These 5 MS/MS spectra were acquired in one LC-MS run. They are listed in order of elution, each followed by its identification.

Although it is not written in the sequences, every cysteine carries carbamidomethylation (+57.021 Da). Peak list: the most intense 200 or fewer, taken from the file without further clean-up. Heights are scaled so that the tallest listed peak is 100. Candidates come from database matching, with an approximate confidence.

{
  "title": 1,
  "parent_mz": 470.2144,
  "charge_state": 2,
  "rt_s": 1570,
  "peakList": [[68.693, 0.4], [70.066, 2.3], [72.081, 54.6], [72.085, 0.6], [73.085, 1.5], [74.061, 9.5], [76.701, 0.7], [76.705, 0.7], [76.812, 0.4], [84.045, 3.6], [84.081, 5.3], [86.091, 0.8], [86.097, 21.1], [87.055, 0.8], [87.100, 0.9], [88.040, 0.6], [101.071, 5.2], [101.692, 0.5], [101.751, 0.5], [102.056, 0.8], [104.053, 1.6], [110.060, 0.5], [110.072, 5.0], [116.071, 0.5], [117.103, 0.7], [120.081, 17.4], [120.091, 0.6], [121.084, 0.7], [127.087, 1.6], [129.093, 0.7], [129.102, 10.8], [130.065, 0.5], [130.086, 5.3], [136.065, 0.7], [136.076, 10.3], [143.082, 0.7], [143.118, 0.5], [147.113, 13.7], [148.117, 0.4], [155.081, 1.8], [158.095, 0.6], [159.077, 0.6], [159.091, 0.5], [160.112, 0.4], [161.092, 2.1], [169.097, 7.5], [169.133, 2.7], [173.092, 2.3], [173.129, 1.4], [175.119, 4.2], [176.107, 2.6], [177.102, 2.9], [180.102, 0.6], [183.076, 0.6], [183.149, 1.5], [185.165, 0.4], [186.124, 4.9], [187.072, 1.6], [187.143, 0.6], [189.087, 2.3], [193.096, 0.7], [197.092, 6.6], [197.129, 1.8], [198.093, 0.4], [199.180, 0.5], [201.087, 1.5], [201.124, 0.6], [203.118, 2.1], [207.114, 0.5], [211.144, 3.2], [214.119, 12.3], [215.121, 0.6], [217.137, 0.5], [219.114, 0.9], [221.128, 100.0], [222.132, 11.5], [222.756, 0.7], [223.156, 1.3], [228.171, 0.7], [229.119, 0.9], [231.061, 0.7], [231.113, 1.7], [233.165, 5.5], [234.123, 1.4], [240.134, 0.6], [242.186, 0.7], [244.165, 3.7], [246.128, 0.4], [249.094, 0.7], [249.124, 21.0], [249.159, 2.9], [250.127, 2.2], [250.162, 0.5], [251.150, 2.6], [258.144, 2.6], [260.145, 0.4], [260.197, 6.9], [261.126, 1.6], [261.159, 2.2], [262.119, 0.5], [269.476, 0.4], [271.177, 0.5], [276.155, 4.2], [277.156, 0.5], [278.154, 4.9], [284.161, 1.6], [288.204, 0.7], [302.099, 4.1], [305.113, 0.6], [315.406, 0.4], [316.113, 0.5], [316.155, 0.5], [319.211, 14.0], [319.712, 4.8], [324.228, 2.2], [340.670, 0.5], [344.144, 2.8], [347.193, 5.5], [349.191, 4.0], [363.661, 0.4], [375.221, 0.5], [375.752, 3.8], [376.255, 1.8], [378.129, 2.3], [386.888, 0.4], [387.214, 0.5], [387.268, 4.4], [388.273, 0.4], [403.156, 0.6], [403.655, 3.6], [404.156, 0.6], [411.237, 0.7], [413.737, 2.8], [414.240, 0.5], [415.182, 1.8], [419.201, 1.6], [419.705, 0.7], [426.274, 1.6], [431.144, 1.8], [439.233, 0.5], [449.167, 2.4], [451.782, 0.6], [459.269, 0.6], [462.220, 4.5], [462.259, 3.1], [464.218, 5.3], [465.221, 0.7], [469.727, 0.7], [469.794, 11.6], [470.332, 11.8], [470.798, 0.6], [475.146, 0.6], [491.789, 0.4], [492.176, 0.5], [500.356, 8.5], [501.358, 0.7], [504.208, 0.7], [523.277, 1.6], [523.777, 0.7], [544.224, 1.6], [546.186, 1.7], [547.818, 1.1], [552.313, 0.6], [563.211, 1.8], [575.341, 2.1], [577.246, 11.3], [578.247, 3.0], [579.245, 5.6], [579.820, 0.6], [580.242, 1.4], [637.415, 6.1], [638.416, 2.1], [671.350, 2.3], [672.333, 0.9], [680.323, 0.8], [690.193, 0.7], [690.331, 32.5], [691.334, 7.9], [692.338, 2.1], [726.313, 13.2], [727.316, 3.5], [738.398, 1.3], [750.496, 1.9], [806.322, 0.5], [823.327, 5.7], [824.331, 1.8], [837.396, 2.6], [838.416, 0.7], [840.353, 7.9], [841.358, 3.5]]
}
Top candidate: VNFDDAMK
Chance of being right: 99%
Precursor mass error: -2.7 ppm
Ions assigned: 72.081 = imm. V, 73.085 = imm. V isotope, 84.081 = imm. K-NH3, 87.055 = imm. N, 88.040 = imm. D, 104.053 = imm. M, 120.081 = imm. F, 121.084 = imm. F isotope, 129.102 = y1-H2O, 130.086 = y1-NH3, 147.113 = y1, 148.117 = y1 isotope, 186.124 = a2, 197.092 = b2-NH3, 198.093 = b2-NH3 isotope, 214.119 = b2, 215.121 = b2 isotope, 260.145 = y2-H2O, 261.126 = y2-NH3, 278.154 = y2, 302.099 = int DDA, 349.191 = y3, 363.661 = y6++, 378.129 = int FDD, 449.167 = int FDDA, 464.218 = y4, 465.221 = y4 isotope, 492.176 = int NFDD, 579.245 = y5, 580.242 = y5 isotope, 726.313 = y6, 727.316 = y6 isotope, 823.327 = y7-NH3, 824.331 = y7-NH3 isotope, 840.353 = y7, 841.358 = y7 isotope

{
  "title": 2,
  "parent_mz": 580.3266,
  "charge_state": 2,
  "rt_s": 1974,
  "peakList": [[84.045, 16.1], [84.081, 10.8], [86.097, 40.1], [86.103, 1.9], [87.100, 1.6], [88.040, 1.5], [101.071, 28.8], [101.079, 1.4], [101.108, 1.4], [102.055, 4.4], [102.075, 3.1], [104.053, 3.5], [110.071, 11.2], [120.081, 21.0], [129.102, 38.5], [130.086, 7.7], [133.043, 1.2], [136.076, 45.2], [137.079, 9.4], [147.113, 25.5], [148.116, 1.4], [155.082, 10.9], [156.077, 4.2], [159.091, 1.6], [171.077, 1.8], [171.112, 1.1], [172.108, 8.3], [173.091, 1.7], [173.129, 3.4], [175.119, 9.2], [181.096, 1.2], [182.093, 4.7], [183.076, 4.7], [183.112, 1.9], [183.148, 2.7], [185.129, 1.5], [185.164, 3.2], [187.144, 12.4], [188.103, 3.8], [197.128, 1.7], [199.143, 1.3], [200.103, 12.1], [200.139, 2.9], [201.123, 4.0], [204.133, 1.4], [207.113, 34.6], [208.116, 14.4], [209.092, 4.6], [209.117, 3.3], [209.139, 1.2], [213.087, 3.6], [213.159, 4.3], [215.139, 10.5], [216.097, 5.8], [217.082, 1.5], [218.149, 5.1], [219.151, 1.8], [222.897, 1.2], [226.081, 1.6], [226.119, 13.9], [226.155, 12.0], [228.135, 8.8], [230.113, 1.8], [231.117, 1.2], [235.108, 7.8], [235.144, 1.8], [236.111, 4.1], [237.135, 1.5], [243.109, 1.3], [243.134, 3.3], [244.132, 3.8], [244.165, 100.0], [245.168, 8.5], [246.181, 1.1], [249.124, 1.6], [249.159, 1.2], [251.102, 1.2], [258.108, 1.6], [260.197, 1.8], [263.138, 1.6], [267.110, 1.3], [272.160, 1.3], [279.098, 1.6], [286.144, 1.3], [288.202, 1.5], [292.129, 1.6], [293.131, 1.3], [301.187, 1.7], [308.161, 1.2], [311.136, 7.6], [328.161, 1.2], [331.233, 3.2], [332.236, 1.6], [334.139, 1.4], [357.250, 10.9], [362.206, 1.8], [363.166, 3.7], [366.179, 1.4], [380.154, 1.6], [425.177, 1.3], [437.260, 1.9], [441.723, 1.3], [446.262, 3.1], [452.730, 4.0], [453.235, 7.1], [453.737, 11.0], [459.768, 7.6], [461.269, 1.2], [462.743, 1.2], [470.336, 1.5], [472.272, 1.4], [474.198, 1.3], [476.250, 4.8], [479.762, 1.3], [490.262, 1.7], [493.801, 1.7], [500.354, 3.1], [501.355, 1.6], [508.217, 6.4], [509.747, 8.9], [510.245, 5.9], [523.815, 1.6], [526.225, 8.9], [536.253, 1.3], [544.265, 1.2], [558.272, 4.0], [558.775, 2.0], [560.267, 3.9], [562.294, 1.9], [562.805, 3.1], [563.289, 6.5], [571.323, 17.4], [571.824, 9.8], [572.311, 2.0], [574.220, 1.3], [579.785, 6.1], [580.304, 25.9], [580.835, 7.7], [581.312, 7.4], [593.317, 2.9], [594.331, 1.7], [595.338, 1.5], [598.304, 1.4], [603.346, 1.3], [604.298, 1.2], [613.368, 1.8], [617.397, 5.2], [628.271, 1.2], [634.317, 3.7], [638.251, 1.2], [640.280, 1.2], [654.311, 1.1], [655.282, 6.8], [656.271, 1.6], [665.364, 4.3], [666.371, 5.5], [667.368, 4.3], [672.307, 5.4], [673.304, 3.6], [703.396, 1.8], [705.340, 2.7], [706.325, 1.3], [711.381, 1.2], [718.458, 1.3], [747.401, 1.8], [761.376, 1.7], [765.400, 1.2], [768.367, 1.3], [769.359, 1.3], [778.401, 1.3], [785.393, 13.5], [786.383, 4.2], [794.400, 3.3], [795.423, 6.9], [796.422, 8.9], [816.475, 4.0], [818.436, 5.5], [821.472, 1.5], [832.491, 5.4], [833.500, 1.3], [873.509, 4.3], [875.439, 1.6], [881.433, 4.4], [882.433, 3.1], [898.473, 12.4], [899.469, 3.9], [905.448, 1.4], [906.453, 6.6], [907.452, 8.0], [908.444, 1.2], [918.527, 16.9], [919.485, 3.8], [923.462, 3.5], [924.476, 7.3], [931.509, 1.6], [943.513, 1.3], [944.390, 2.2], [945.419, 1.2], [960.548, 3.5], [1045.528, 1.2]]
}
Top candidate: QAQNTFLIPK
Chance of being right: 99%
Precursor mass error: -0.9 ppm
Ions assigned: 84.045 = imm. Q-NH3, 84.081 = imm. K-NH3, 86.097 = imm. L/I, 87.100 = imm. L/I isotope, 101.071 = a1, 101.108 = imm. K, 120.081 = imm. F, 129.102 = y1-H2O, 130.086 = y1-NH3, 147.113 = y1, 148.116 = y1 isotope, 172.108 = a2, 182.093 = b2-H2O, 183.076 = b2-NH3, 200.103 = b2, 226.155 = y2-H2O, 244.165 = y2, 245.168 = y2 isotope, 311.136 = b3-NH3, 328.161 = b3, 357.250 = y3, 362.206 = int TFL, 363.166 = int NTF, 425.177 = b4-NH3, 470.336 = y4, 476.250 = int NTFL, 526.225 = b5-NH3, 571.323 = parent-H2O++, 571.824 = parent-H2O++ isotope, 617.397 = y5, 672.307 = b6-H2O, 785.393 = b7-H2O, 786.383 = b7-NH3, 832.491 = y7, 833.500 = y7 isotope, 898.473 = b8-H2O, 899.469 = b8-H2O isotope, 960.548 = y8

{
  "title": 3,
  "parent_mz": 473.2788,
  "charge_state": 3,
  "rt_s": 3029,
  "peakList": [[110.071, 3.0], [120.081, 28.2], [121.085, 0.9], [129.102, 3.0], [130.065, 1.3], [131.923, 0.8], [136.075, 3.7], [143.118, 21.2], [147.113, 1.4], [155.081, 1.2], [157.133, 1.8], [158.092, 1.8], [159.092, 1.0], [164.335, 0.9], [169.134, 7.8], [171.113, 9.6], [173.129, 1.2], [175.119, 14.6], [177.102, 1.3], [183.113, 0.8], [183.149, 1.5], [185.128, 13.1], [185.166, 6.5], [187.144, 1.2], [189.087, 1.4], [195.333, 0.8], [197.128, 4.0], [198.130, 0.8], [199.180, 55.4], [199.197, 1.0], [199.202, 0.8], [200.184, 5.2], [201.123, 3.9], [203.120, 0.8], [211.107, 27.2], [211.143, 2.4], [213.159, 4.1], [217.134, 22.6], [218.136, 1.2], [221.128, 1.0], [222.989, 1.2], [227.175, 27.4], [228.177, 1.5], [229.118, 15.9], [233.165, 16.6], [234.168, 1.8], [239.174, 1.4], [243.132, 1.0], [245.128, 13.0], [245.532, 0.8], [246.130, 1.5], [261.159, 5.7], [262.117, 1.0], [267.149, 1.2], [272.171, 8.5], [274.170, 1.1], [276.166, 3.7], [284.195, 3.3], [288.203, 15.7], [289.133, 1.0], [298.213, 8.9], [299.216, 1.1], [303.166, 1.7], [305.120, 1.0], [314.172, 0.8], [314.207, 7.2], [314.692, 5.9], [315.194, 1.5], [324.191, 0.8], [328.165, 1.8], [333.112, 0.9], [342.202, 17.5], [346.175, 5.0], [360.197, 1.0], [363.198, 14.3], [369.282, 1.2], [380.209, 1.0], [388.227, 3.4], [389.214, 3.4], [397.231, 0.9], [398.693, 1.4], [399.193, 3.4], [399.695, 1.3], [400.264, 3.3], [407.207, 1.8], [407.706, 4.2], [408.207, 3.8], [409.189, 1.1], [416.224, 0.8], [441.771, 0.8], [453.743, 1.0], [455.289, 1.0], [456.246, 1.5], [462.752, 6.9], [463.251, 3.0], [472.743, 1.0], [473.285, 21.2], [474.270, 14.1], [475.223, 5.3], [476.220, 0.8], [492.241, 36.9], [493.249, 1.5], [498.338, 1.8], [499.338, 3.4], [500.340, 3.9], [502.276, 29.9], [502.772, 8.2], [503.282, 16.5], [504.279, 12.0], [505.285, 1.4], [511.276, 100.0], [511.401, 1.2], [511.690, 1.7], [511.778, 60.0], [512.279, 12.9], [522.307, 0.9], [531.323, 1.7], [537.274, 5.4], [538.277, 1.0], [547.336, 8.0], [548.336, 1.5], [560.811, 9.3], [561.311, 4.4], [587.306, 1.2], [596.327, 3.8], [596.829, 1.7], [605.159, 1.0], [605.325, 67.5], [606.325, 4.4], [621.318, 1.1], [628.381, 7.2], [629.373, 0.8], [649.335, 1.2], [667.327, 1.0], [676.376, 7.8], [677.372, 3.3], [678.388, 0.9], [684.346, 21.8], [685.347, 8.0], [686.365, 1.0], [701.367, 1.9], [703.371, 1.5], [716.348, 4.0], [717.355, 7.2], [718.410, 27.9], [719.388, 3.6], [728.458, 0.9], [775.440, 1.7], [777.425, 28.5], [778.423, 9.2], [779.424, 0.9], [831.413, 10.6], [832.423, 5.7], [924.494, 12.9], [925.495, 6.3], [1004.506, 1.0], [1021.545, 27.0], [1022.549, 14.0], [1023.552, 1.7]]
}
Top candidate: ILAVPFTEFKPR
Chance of being right: 99%
Precursor mass error: +1.2 ppm
Ions assigned: 120.081 = imm. F, 121.085 = imm. F isotope, 143.118 = int AV-CO, 157.133 = int LA-CO, 158.092 = y1-NH3, 169.134 = int VP-CO, 171.113 = int AV, 175.119 = y1, 185.128 = int LA, 197.128 = int VP, 198.130 = int VP isotope, 199.180 = a2, 200.184 = a2 isotope, 217.134 = int PF-CO, 218.136 = int PF-CO isotope, 227.175 = b2, 228.177 = b2 isotope, 245.128 = int PF, 246.130 = int PF isotope, 272.171 = y2, 274.170 = y4++, 284.195 = int LAV, 298.213 = b3, 299.216 = b3 isotope, 328.165 = int PFT-H2O, 346.175 = int PFT, 380.209 = y6-H2O++, 389.214 = y6++, 400.264 = y3, 453.743 = y7-H2O++, 462.752 = y7++, 463.251 = y7++ isotope, 502.276 = y8-H2O++, 511.276 = y8++, 511.778 = y8++ isotope, 512.279 = y8++ 2nd isotope, 547.336 = y4, 548.336 = y4 isotope, 560.811 = y9++, 561.311 = y9++ isotope, 596.327 = y10++, 596.829 = y10++ isotope, 676.376 = y5, 777.425 = y6, 778.423 = y6 isotope, 779.424 = y6 2nd isotope, 924.494 = y7, 925.495 = y7 isotope, 1021.545 = y8, 1022.549 = y8 isotope, 1023.552 = y8 2nd isotope

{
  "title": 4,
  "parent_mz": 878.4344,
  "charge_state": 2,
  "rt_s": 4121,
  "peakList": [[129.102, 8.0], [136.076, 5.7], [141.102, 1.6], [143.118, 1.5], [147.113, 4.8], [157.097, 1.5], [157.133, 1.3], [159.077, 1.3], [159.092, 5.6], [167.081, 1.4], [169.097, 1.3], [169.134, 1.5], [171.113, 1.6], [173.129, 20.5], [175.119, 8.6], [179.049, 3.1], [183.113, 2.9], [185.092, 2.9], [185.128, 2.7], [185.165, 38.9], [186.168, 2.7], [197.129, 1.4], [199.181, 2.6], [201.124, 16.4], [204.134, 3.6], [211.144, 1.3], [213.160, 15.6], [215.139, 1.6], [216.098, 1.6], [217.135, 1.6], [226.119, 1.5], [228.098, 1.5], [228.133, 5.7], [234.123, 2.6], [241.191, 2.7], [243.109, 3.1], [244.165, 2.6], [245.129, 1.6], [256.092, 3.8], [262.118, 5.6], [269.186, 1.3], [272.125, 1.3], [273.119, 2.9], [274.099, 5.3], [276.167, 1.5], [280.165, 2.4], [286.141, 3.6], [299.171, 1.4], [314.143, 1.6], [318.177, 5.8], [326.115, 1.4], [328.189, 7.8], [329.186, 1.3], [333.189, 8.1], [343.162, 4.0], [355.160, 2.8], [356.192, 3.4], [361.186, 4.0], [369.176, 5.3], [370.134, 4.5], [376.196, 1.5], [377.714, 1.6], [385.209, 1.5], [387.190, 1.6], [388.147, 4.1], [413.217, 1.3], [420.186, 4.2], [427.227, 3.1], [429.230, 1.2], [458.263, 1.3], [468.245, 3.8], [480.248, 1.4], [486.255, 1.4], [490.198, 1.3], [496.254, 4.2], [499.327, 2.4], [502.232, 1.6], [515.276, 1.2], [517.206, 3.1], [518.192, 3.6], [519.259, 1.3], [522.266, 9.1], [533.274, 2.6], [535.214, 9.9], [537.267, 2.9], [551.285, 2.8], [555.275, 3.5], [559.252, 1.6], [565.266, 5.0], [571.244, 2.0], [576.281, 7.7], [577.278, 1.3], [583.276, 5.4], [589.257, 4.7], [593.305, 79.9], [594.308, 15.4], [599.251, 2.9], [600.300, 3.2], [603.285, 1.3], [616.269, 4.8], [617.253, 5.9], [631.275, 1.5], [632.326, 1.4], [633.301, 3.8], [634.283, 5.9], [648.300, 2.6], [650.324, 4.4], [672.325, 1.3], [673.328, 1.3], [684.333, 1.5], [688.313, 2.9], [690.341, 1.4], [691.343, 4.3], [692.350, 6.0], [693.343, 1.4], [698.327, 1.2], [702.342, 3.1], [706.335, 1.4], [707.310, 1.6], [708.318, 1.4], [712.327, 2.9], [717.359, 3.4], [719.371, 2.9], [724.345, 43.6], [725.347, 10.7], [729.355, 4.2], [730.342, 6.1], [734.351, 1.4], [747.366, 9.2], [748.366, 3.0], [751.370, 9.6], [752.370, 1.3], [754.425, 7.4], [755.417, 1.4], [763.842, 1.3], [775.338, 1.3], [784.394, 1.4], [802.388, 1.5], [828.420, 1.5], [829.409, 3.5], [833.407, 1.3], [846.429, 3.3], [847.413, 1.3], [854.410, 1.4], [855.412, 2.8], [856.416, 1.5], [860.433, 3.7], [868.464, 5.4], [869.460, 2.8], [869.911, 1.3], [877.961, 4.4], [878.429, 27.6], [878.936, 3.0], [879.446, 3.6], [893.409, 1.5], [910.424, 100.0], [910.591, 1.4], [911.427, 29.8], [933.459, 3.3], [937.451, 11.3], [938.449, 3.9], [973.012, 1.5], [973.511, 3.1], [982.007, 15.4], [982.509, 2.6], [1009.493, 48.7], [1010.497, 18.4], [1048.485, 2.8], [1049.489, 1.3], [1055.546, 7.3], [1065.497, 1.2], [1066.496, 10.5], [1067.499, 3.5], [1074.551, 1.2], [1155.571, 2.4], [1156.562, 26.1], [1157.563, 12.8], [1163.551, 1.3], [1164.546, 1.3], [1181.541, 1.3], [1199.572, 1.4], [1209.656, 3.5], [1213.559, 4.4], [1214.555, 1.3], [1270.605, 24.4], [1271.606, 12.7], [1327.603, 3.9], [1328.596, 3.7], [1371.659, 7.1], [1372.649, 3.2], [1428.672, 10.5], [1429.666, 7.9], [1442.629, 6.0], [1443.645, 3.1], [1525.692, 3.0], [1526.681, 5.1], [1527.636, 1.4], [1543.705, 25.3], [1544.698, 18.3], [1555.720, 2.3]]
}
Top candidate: LVDGTNFVWMPYGTR
Chance of being right: 99%
Precursor mass error: +5.2 ppm
Ions assigned: 136.076 = imm. Y, 159.077 = int GT, 159.092 = imm. W, 175.119 = y1, 185.165 = a2, 186.168 = a2 isotope, 213.160 = b2, 216.098 = int TN, 234.123 = int NF-CO, 262.118 = int NF, 272.125 = int VDG, 273.119 = int GTN, 276.167 = y2, 328.189 = b3, 333.189 = y3, 361.186 = int NFV, 385.209 = b4, 388.147 = int DGTN, 420.186 = int GTNF, 458.263 = a5, 468.245 = b5-H2O, 486.255 = b5, 496.254 = y4, 576.281 = y5-NH3, 583.276 = b6-NH3, 593.305 = y5, 594.308 = y5 isotope, 600.300 = b6, 706.335 = y6-H2O, 719.371 = a7, 724.345 = y6, 725.347 = y6 isotope, 729.355 = b7-H2O, 730.342 = b7-NH3, 747.366 = b7, 748.366 = b7 isotope, 763.842 = y13-NH3++, 828.420 = b8-H2O, 829.409 = b8-NH3, 846.429 = b8, 869.911 = parent-NH3++, 878.429 = parent++, 878.936 = parent++ isotope, 879.446 = parent++ 2nd isotope, 910.424 = y7, 911.427 = y7 isotope, 1009.493 = y8, 1010.497 = y8 isotope, 1156.562 = y9, 1157.563 = y9 isotope, 1163.551 = b10, 1164.546 = b10 isotope, 1270.605 = y10, 1271.606 = y10 isotope, 1371.659 = y11, 1428.672 = y12, 1429.666 = y12 isotope, 1525.692 = y13-H2O, 1526.681 = y13-NH3, 1543.705 = y13, 1544.698 = y13 isotope

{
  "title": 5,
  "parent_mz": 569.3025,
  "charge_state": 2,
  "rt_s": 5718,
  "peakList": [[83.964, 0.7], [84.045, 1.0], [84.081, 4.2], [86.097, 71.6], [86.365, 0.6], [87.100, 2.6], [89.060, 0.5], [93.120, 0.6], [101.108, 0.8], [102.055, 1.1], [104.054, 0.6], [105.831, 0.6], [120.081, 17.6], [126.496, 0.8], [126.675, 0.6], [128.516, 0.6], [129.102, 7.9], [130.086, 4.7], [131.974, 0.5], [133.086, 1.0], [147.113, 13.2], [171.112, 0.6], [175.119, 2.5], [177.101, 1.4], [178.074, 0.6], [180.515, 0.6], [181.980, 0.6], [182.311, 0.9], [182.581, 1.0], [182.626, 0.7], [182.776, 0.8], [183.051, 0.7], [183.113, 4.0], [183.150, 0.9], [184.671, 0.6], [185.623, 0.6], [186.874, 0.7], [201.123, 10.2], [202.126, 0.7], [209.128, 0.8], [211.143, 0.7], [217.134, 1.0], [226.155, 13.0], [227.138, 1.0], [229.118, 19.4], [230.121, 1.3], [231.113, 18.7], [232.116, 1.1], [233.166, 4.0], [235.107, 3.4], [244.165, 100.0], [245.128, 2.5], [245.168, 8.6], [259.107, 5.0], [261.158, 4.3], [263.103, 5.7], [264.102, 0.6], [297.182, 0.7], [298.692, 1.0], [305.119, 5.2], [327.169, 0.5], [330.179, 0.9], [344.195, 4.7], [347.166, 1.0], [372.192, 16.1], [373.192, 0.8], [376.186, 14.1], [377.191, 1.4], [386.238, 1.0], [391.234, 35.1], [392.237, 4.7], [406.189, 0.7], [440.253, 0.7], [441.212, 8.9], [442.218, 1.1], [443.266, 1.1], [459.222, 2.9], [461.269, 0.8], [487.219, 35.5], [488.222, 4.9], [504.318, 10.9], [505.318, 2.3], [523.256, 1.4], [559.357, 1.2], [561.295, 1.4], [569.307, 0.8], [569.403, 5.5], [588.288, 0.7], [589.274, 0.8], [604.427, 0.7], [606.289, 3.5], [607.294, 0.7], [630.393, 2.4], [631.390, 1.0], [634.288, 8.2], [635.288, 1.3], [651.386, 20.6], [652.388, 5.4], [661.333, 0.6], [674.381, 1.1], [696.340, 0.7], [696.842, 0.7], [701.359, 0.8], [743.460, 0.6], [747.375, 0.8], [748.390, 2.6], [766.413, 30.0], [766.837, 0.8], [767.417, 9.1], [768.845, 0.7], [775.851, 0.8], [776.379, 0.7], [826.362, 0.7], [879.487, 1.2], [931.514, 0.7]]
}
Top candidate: [-17.0265]-QFLDFLFPK
Chance of being right: 99%
Precursor mass error: -0.2 ppm
Ions assigned: 84.045 = a1, 84.081 = imm. K-NH3, 86.097 = imm. L/I, 87.100 = imm. L/I isotope, 101.108 = imm. K, 120.081 = imm. F, 129.102 = y1-H2O, 130.086 = y1-NH3, 147.113 = y1, 201.123 = int LD-CO, 202.126 = int LD-CO isotope, 217.134 = int FP-CO, 226.155 = y2-H2O, 227.138 = y2-NH3, 229.118 = int LD, 230.121 = int LD isotope, 231.113 = a2, 232.116 = a2 isotope, 233.166 = int FL-CO, 235.107 = int DF-CO, 244.165 = y2, 245.128 = int FP, 245.168 = y2 isotope, 259.107 = b2, 261.158 = int FL, 263.103 = int DF, 344.195 = a3, 372.192 = b3, 373.192 = b3 isotope, 376.186 = int FLD, 377.191 = int FLD isotope, 391.234 = y3, 392.237 = y3 isotope, 440.253 = y7++, 459.222 = a4, 487.219 = b4, 488.222 = b4 isotope, 504.318 = y4, 505.318 = y4 isotope, 523.256 = int FLDF, 606.289 = a5, 607.294 = a5 isotope, 634.288 = b5, 635.288 = b5 isotope, 651.386 = y5, 652.388 = y5 isotope, 747.375 = b6, 766.413 = y6, 767.417 = y6 isotope

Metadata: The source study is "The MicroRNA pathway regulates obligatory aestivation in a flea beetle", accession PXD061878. The specimen is from Psylliodes chrysocephalus. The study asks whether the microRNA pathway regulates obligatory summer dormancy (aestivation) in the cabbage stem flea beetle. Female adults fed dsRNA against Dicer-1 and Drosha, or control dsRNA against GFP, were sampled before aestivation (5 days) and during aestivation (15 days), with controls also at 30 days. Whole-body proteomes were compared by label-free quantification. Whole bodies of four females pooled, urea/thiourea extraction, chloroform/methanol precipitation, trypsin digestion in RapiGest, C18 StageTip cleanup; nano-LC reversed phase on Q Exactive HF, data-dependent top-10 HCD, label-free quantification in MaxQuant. Sample details: material: whole body, adult females (pool of 4). Digested with trypsin. The fragments were produced by HCD.